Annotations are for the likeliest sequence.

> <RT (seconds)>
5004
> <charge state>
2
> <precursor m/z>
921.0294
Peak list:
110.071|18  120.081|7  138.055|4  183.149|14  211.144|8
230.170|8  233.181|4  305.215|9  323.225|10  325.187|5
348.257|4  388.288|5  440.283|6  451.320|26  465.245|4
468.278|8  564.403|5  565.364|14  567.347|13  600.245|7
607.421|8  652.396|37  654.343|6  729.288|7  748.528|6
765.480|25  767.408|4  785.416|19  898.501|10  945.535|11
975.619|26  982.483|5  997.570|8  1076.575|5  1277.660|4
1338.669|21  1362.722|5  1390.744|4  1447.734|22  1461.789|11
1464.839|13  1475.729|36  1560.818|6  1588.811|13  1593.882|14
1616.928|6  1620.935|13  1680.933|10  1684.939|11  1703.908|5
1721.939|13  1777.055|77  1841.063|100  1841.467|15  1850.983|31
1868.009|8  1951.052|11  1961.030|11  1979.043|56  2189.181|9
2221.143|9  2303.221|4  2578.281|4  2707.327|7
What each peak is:
ion	m/z
y1	451.32
y2	564.40
y4	748.53
b1	465.25
b9	1277.66
b10	1390.74
precursor	1841.06
whole tag	305.22
Best candidate: (+304.21)-C(+57.02)GPM(+15.99)VLDALIK(+304.21)
Chance of being right: 90%
Mods: a TMTpro tag on the N-terminus, carbamidomethylation on C1, oxidation on M4 and a TMTpro tag on K11 | Formula: C69[13C]14H143N15[15N]4O22S2 | Mass error: -0.3 ppm | Bond coverage: 4 of 10 | Neutral mass: 1840.044 Da

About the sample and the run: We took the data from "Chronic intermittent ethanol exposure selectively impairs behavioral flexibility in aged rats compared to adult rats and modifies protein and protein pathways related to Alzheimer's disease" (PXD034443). The sample material stems from Rattus norvegicus. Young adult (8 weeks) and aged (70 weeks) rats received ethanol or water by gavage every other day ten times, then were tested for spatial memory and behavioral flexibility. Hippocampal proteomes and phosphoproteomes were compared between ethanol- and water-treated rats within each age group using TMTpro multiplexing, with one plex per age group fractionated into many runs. The protein sample was treated with trypsin for digestion. The data come from Q Exactive HF.